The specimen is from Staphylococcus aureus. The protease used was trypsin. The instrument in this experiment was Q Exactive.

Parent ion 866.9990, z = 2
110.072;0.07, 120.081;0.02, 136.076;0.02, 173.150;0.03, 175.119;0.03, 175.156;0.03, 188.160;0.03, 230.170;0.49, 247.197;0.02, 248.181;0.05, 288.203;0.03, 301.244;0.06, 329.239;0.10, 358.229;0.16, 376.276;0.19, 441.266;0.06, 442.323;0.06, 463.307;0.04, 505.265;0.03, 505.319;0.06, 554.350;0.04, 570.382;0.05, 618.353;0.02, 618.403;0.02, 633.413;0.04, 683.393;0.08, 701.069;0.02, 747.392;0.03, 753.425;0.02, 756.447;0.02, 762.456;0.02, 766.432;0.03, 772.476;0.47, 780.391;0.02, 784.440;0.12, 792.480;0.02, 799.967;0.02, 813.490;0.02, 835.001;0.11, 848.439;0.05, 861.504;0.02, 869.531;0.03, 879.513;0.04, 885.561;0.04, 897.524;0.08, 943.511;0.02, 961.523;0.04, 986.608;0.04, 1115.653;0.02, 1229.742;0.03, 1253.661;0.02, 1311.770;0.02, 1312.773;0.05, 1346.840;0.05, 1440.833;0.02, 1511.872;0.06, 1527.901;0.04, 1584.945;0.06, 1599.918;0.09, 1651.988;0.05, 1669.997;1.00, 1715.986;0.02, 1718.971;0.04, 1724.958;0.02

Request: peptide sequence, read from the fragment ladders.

Precursor: m/z 866.9990; charge: 2+; neutral mass: 1731.983 Da.

y ions in order from the C-terminus, measured from water plus a proton (19.018):
y1 376.276: +357.258 = K(+229.16)
y2 505.319: +129.043 = E
y3 618.403: +113.084 = L/I
y5 772.476: +154.073 = a gap (could be G + P, in either order)
y6 885.561: +113.085 = L/I
y7 986.608: +101.047 = T
y8 1115.653: +129.045 = E
Spacing between the final y ion and MH+: 617.34 = a gap, not read here

Beginning at a proton (1.007), read the b ions from the N-terminus:
b1 358.229: +357.222 = Q with the terminal +229.16
b2 505.265: +147.036 = M(+15.99)
b3 618.353: +113.088 = L/I
b4 747.392: +129.039 = E
b5 848.439: +101.047 = T
b6 961.523: +113.084 = L/I

That gives (+229.16)-QM(+15.99)LETL(154.073 Da)LEK(+229.16); these steps do not settle the rest. L = Leu or Ile.

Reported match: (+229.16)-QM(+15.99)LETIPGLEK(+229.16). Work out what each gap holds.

Gap 154.073 -> PG (154.074)
The peptide's calculated mass is 1731.985 Da.

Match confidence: confident
Annotation: 376.276 -> y1 +K(+229.16); 505.319 -> y2 +E; 618.403 -> y3 +L; 772.476 -> y5 +PG; 885.561 -> y6 +I; 986.608 -> y7 +T; 1115.653 -> y8 +E; 358.229 -> b1 +(+229.16)-Q; 505.265 -> b2 +M(+15.99); 618.353 -> b3 +L; 747.392 -> b4 +E; 848.439 -> b5 +T; 961.523 -> b6 +I; 1311.770 -> y10-64; 441.266 -> b2-64; 554.350 -> b3-64; 683.393 -> b4-64; 784.440 -> b5-64; 897.524 -> b6-64; 943.511 -> b6-18; 835.001 -> precursor-64^2; 230.170 -> intact tag